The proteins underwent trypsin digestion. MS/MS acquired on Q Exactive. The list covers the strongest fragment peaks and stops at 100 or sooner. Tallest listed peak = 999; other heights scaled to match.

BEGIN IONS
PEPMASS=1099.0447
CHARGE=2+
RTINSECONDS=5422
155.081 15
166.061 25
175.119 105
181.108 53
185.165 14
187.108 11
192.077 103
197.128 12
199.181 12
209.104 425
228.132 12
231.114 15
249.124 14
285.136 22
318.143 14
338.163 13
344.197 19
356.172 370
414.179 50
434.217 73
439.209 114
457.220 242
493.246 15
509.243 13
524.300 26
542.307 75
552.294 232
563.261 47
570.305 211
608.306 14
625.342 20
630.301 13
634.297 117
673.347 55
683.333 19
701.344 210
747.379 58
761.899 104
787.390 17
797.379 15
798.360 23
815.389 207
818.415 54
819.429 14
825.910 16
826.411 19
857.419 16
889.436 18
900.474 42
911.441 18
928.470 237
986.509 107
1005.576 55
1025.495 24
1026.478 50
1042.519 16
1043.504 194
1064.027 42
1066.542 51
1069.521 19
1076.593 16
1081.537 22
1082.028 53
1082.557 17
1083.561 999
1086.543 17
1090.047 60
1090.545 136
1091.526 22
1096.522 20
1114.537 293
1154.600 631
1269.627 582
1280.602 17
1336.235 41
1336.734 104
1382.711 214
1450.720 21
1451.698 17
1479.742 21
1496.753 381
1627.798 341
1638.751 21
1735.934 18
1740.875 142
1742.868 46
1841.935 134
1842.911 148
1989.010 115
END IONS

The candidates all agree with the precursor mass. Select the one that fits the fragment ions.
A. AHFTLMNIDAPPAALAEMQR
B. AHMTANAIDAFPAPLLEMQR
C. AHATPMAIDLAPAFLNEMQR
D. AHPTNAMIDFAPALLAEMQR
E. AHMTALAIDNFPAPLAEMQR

Best fit: A

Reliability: 0.99
Annotated peaks: {"y1": 175.119, "a2": 181.108, "b2": 209.104, "internal FT-H2O": 231.114, "internal FT": 249.124, "internal HF": 285.136, "b3-H2O": 338.163, "b3": 356.172, "y3": 434.217, "b4-H2O": 439.209, "b4": 457.220, "internal FTLM": 493.246, "a5": 542.307, "b5-H2O": 552.294, "y4": 563.261, "b5": 570.305, "y5": 634.297, "a6": 673.347, "b6-H2O": 683.333, "b6": 701.344, "y6": 747.379, "a7": 787.390, "b7-H2O": 797.379, "b7-NH3": 798.360, "b7": 815.389, "y7": 818.415, "a8": 900.474, "b8-NH3": 911.441, "b8": 928.470, "y9": 986.509, "b9-H2O": 1025.495, "b9-NH3": 1026.478, "b9": 1043.504, "y10-NH3": 1066.542, "y10": 1083.561, "a10": 1086.543, "precursor-H2O++": 1090.047, "precursor-NH3++": 1090.545, "b10-H2O": 1096.522, "b10": 1114.537, "y11": 1154.600, "y12": 1269.627, "y13": 1382.711, "b14": 1450.720, "y14": 1496.753, "y15": 1627.798, "y16": 1740.875, "y17": 1841.935, "y18": 1989.010}